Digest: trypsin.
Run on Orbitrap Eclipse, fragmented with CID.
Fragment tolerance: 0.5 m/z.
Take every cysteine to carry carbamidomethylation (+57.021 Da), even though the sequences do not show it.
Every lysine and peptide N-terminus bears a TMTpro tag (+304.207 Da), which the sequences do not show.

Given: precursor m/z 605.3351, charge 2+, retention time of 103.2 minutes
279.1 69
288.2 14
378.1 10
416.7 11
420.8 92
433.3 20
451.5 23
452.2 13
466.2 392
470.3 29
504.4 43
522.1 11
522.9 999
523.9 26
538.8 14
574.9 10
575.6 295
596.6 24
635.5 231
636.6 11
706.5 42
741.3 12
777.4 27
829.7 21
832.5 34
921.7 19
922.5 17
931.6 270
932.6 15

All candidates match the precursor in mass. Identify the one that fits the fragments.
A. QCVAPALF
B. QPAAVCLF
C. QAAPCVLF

C, i.e. QAAPCVLF.

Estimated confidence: confident, 99%
What each peak is:
ion	m/z
y2	279.1
b2	504.4
b3	575.6
prec-H2O++	596.6
y5	635.5
y5 isotope	636.6
y6	706.5
y7	777.4
b5	832.5
b6	931.6
b6 isotope	932.6